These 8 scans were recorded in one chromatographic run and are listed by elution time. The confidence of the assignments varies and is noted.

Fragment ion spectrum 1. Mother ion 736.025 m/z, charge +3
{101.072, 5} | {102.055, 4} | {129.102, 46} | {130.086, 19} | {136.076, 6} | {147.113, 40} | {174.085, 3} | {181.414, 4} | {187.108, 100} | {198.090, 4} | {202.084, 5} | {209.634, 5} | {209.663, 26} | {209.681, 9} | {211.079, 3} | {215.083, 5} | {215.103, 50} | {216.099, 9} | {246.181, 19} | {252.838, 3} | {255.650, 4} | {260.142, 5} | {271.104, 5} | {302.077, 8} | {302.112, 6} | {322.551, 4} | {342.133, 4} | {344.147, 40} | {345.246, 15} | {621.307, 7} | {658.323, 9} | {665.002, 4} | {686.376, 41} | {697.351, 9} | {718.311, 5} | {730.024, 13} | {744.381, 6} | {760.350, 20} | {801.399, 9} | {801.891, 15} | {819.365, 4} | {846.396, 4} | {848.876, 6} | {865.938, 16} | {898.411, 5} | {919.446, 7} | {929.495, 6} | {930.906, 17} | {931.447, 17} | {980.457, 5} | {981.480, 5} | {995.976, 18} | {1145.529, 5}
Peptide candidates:
1. DVEMKDTLQSEKDPEDVVK with an M+1 precursor, near certain
Modifications: none
Backbone bonds with an ion: 13 of 18
Labelled peaks: 101.072 is Imm-Q | 102.055 is Imm-E | 129.102 is y1-H2O | 130.086 is y1-NH3 | 147.113 is y1 | 187.108 is a2 | 215.103 is b2 | 216.099 is int. QS | 246.181 is y2 | 260.142 is int. MK | 344.147 is b3 | 345.246 is y3 | 621.307 is y16^3 | 686.376 is y6 | 697.351 is y18^3 | 718.311 is b6 | 730.024 is parent-NH3^3 | 744.381 is y13^2 | 760.350 is b13^2 | 801.399 is y7 | 801.891 is y14^2 | 819.365 is b7 | 865.938 is y15^2 | 929.495 is y8 | 930.906 is b16^2 | 931.447 is y16^2 | 980.457 is b17^2 | 995.976 is y17^2

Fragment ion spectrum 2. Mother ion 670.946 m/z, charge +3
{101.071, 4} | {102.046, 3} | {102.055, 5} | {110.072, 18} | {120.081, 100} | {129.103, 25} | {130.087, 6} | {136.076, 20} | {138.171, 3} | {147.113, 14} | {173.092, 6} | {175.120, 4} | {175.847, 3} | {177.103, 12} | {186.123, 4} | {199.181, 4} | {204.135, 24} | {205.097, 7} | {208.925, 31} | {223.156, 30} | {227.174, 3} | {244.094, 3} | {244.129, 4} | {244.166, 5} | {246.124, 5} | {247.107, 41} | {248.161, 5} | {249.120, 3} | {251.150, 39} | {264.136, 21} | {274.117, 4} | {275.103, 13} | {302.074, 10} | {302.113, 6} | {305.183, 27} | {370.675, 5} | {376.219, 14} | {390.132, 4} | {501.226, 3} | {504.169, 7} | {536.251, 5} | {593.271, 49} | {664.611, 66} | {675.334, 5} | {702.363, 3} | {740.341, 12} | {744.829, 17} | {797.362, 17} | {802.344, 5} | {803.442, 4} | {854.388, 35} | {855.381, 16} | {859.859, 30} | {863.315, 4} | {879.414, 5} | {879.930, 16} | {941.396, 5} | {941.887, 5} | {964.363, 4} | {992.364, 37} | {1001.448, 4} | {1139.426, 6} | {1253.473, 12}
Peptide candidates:
1. QYDDDRSEFGGFGC[Carbamidomethyl]ATGK with an M+1 precursor, very likely
2. Q[Deamidated]YDDDRSEFGGFGC[Carbamidomethyl]ATGK, long shot
Modifications: carbamidomethylation on C14
Backbone bonds with an ion: 14 of 17
Species: Arabidopsis thaliana
Labelled peaks, taking the likeliest candidate: 101.071 is a1 | 102.055 is Imm-E | 120.081 is Imm-F | 129.103 is y1-H2O | 130.087 is y1-NH3 | 136.076 is Imm-Y | 147.113 is y1 | 173.092 is int. AT | 177.103 is int. FG-CO | 186.123 is y2-H2O | 204.135 is y2 | 205.097 is int. FG | 264.136 is a2 | 274.117 is b2-H2O | 275.103 is b2-NH3 | 305.183 is y3 | 370.675 is y7^2 | 376.219 is y4 | 390.132 is b3-NH3 | 501.226 is y10^2 | 504.169 is b4-H2O | 536.251 is y5 | 593.271 is y6 | 664.611 is parent-H2O^3 | 740.341 is y7 | 744.829 is y14^2 | 797.362 is y8 | 802.344 is y15^2 | 854.388 is y9 | 859.859 is y16^2 | 863.315 is b7-NH3 | 941.396 is y17^2 | 992.364 is b8-NH3 | 1001.448 is y10 | 1139.426 is b9-NH3 | 1253.473 is b11-NH3

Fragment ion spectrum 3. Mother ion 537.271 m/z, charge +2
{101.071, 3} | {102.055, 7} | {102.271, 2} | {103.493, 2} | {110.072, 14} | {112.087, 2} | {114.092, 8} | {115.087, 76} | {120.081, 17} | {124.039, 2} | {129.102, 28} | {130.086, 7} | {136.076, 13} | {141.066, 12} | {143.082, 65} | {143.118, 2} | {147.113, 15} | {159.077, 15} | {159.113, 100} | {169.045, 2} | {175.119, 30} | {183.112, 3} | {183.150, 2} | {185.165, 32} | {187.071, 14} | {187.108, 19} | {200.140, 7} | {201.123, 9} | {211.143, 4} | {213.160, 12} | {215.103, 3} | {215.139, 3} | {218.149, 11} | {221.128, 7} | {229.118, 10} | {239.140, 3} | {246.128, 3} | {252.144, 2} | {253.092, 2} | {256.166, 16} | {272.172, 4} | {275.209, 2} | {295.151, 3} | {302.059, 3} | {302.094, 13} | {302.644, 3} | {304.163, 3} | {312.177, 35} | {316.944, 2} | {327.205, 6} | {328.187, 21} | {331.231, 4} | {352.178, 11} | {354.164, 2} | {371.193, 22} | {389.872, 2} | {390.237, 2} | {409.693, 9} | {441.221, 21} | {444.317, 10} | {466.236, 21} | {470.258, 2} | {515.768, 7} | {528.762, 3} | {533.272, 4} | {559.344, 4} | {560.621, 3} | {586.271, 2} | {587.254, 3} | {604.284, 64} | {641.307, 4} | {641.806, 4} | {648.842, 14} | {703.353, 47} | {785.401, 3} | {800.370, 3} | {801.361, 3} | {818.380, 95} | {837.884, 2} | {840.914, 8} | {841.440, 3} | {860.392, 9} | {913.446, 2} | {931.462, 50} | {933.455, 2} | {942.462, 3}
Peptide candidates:
1. [Carbamyl]-VLDVYEHR, likely
Labelled peaks: 102.055 is Imm-E | 110.072 is Imm-H | 112.087 is Imm-R-NH3 | 115.087 is a1 | 136.076 is Imm-Y | 143.082 is b1 | 175.119 is y1 | 187.108 is int. DV-CO | 201.123 is int. LD-CO | 215.103 is int. DV | 229.118 is int. LD | 256.166 is b2 | 295.151 is y2-NH3 | 302.644 is y4^2 | 312.177 is y2 | 328.187 is int. LDV | 352.178 is y5^2 | 371.193 is b3 | 409.693 is y6^2 | 441.221 is y3 | 466.236 is y7^2 | 470.258 is b4 | 528.762 is parent-NH3^2 | 586.271 is y4-H2O | 587.254 is y4-NH3 | 604.284 is y4 | 703.353 is y5 | 800.370 is y6-H2O | 818.380 is y6 | 913.446 is y7-H2O | 931.462 is y7

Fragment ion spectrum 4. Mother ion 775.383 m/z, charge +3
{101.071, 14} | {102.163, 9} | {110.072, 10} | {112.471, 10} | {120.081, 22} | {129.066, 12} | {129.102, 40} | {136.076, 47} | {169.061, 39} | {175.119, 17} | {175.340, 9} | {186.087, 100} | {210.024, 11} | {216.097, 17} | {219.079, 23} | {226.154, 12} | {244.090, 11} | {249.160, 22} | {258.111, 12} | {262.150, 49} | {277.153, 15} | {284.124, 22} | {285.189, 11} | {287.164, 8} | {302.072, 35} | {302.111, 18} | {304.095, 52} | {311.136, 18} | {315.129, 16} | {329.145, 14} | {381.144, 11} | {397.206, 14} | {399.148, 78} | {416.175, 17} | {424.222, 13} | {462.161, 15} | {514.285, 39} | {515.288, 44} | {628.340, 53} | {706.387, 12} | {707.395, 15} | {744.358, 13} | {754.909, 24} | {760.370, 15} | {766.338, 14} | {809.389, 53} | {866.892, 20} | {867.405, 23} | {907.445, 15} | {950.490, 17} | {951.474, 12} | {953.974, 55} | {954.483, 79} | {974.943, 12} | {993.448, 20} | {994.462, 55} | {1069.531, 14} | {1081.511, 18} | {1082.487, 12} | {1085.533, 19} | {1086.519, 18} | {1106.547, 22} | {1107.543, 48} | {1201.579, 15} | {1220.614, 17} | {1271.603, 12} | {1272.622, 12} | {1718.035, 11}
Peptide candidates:
1. GQETPGEDPKVVSEYGVEFVR with an M+2 precursor, very likely
Modifications: none
Backbone bonds with an ion: 7 of 20
Labelled peaks: 101.071 is Imm-Q | 120.081 is Imm-F | 136.076 is Imm-Y | 169.061 is b2-NH3 | 175.119 is y1 | 186.087 is b2 | 284.124 is int. PGE | 315.129 is b3 | 399.148 is b4-NH3 | 416.175 is b4 | 706.387 is y6 | 707.395 is y6 iso1 | 754.909 is y13^2 | 953.974 is y17^2 | 954.483 is y17^2 iso1 | 1085.533 is y9

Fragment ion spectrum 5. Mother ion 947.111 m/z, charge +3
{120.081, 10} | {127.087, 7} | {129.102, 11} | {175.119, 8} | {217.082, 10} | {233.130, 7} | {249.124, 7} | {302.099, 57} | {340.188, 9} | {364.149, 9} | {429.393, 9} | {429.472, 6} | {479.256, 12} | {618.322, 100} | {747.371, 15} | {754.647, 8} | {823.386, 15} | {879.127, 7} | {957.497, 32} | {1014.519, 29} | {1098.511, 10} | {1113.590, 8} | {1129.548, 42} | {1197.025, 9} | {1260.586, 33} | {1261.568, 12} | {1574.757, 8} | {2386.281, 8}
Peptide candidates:
1. SEFEELEAKPTM[Oxidation]AVMDGPLEPSSTAR with an M+1 precursor, very likely
Modifications: oxidation on M12
Backbone bonds with an ion: 9 of 25
Labelled peaks: 120.081 is Imm-F | 175.119 is y1 | 217.082 is b2 | 340.188 is int. PLE | 364.149 is b3 | 479.256 is y9^2 | 618.322 is y6 | 747.371 is y7 | 957.497 is y9 | 1014.519 is y10 | 1129.548 is y11 | 1260.586 is y12

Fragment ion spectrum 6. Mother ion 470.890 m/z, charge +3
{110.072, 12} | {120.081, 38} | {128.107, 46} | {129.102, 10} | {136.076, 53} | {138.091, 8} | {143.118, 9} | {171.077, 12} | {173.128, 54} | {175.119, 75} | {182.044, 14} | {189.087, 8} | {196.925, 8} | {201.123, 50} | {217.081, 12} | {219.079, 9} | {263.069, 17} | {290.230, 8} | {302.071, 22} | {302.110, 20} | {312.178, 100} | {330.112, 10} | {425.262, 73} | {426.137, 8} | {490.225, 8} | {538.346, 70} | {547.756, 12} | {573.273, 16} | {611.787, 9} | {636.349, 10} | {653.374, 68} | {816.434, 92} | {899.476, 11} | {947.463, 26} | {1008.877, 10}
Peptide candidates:
1. VTDM[Oxidation]MYDLIHR with an M+1 precursor, very likely
2. VTDMM[Oxidation]YDLIHR with an M+1 precursor, long shot
Modifications: oxidation on M4
Backbone bonds with an ion: 8 of 10
Labelled peaks, taking the likeliest candidate: 110.072 is Imm-H | 136.076 is Imm-Y | 173.128 is a2 | 175.119 is y1 | 189.087 is int. TD-CO | 201.123 is b2 | 217.081 is int. TD | 263.069 is int. DM[Oxidation] | 312.178 is y2 | 425.262 is y3 | 538.346 is y4 | 547.756 is y8^2 | 636.349 is y5-NH3 | 653.374 is y5 | 816.434 is y6

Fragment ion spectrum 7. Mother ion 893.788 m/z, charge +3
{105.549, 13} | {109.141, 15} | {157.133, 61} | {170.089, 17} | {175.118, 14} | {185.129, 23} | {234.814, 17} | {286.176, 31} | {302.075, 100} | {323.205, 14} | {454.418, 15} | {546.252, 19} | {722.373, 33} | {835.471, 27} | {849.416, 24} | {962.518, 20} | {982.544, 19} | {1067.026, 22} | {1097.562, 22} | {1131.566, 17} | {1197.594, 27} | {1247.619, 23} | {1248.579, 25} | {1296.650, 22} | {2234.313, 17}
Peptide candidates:
1. IATMELFRPHGEAQDFLFVATER with an M+1 precursor, near certain
Modifications: none
Backbone bonds with an ion: 11 of 22
Labelled peaks: 157.133 is a2 | 175.118 is y1 | 185.129 is b2 | 286.176 is b3 | 546.252 is b5 | 722.373 is y6 | 835.471 is y7 | 962.518 is b8 | 982.544 is y8 | 1097.562 is y9 | 1131.566 is y19^2 | 1247.619 is y21^2 | 1296.650 is y11

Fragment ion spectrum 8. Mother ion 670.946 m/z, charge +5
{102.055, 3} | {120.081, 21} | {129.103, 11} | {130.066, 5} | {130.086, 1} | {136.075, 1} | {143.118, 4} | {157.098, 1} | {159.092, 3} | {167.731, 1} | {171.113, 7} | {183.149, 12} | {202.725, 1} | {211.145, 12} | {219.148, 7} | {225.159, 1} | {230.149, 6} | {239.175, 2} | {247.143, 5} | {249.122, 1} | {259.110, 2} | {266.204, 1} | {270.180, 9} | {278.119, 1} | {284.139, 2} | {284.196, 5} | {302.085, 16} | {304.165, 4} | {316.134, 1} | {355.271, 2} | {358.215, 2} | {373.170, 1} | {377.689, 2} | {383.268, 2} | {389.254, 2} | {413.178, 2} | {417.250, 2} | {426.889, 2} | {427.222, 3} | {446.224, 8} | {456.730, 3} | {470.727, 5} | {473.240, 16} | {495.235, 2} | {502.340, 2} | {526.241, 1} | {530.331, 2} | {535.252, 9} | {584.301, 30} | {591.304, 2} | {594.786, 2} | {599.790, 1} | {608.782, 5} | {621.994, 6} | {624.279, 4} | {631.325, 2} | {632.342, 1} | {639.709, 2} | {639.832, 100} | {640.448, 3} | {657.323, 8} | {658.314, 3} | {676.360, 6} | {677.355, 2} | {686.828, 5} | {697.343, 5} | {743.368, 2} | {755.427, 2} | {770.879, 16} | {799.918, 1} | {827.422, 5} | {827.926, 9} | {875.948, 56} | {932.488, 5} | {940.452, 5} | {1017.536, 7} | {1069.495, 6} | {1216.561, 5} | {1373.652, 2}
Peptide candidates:
1. TKESPGGPWEFVGLLPLFDPPRHDSAETIR with an M+2 precursor, near certain
Modifications: none
Backbone bonds with an ion: 18 of 29
Labelled peaks: 102.055 is Imm-E | 120.081 is Imm-F | 129.103 is int. VG-CO | 143.118 is int. GL-CO | 157.098 is int. VG | 159.092 is Imm-W | 171.113 is int. GL | 183.149 is int. LP-CO | 211.145 is int. LP | 219.148 is int. FV-CO | 230.149 is b2 | 247.143 is int. FV | 270.180 is int. VGL | 284.139 is int. PW | 284.196 is int. GLL | 304.165 is int. FVG | 358.215 is int. PLF | 377.689 is b8^2 | 389.254 is y3 | 413.178 is int. PWE | 417.250 is int. FVGL | 426.889 is y11^3 | 427.222 is y11^3 iso1 | 446.224 is b4 | 470.727 is b9^2 | 473.240 is int. PLFD | 495.235 is int. PGGPW | 535.252 is b10^2 | 584.301 is y15^3 | 591.304 is y10^2 | 608.782 is b11^2 | 621.994 is y16^3 | 624.279 is int. PGGPWE | 631.325 is y11-NH3^2 | 639.832 is y11^2 | 657.323 is b7 | 658.314 is b12^2 | 676.360 is y6 | 686.828 is b13^2 | 697.343 is y12^2 | 743.368 is b14^2 | 770.879 is y13^2 | 799.918 is b15^2 | 827.422 is y14^2 | 827.926 is y14^2 iso1 | 875.948 is y15^2 | 932.488 is y16^2 | 940.452 is b9 | 1017.536 is y18^2 | 1069.495 is b10 | 1216.561 is b11

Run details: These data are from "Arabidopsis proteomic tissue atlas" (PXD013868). The sample was obtained from Arabidopsis thaliana. Sample details: strain: Columbia-0; genotype: wild type. The proteins underwent trypsin digestion. The spectra come from Q Exactive HF, and fragmentation was by HCD.